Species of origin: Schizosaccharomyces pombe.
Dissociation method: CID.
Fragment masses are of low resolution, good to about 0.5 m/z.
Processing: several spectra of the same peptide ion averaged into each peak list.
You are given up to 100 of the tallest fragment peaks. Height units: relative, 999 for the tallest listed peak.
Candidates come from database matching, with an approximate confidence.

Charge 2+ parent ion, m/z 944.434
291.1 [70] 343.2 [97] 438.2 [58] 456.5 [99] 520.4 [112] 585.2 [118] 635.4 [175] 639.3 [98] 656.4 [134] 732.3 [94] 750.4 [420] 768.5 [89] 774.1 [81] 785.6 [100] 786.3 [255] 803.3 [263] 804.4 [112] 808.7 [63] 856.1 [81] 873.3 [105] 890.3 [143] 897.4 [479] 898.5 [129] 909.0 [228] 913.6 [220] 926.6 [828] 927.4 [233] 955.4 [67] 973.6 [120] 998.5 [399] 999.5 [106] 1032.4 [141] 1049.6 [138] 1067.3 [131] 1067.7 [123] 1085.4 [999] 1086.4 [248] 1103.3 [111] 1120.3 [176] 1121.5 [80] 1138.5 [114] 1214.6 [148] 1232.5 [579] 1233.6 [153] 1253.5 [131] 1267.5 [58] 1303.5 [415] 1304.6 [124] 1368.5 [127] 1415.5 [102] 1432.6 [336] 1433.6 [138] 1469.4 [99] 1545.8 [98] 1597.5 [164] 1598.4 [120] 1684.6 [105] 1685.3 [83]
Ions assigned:
291.1: y3 +SGK
520.4: y5 +TQ
635.4: y6 +D
750.4: y7 +D
897.4: y8 +F
998.5: y9 +T
1085.4: y10 +S
1232.5: y11 +F
1303.5: y12 +A
1432.6: y13 +E
1545.8: y14 +L
343.2: b3 +NDL
585.2: b5 +LE
656.4: b6 +A
803.3: b7 +F
890.3: b8 +S
1138.5: b10 +TF
1253.5: b11 +D
1368.5: b12 +D
1469.4: b13 +T
1597.5: b14 +Q
1684.6: b15 +S
732.3: y7-H2O
1415.5: y13-NH3
438.2: b4-H2O
639.3: b6-NH3
786.3: b7-NH3
873.3: b8-NH3
804.4: b7 M+1
898.5: y8 M+1
999.5: y9 M+1
1086.4: y10 M+1
1233.6: y11 M+1
1304.6: y12 M+1
1433.6: y13 M+1
1598.4: b14 M+1
Peptide: NDLLEAFSTFDDTQSGK
How sure: 99%
Competing matches: none found
Mods: none; Monoisotopic mass: 1886.8534 Da; Explained intensity: 69%; Bond coverage: 13 of 16; Source protein: Myosin regulatory light chain 1 (rlc1, Q9UUG5); Location: 117-133